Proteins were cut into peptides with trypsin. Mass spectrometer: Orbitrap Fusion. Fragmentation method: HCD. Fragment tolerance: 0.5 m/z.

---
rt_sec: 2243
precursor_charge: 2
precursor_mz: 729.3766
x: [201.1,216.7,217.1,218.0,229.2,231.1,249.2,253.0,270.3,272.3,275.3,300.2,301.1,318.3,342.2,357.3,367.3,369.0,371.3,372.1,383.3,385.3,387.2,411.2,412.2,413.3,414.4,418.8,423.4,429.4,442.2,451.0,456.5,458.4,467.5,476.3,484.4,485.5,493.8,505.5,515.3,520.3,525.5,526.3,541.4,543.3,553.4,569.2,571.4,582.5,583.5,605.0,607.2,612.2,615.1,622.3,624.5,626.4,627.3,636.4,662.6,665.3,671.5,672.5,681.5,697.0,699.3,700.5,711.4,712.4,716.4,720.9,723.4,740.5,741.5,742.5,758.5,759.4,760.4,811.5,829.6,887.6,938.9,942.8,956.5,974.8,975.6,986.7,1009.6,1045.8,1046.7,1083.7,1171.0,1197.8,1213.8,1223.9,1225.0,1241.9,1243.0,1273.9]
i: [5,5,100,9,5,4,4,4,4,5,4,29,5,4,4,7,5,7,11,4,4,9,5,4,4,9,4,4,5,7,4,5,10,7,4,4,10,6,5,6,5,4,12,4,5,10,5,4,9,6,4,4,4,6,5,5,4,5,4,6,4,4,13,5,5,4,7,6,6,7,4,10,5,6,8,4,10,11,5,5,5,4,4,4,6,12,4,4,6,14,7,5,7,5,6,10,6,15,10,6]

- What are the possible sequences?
  - ALDLASKPEGTGTPT, 99%

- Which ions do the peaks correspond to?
  217.1 [y2], 272.3 [a3], 300.2 [b3], 318.3 [y3], 357.3 [y4-H2O], 385.3 [a4], 413.3 [b4], 456.5 [a5], 458.4 [y5-H2O], 476.3 [y5], 484.4 [b5], 543.3 [a6], 553.4 [b6-H2O], 571.4 [b6], 671.5 [a7], 681.5 [b7-H2O], 741.5 [y8-H2O], 742.5 [y8-H2O M+1], 759.4 [y8], 760.4 [y8 M+1], 887.6 [y9], 956.5 [y10-H2O], 974.8 [y10], 975.6 [y10 M+1], 1045.8 [y11], 1046.7 [y11 M+1], 1083.7 [b11], 1241.9 [b13], 1243.0 [b13 M+1]

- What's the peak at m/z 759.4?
  m/z 759.4 corresponds to y8, i.e. the last 8 residues (PEGTGTPT), charge 1+.

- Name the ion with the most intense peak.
  The ion observed at m/z 217.1 is y2. It represents the last 2 residues (PT), charge 1+.

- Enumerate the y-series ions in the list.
  y2, y3, y5, y8, y9, y10 and y11.

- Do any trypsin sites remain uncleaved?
  No missed cleavages.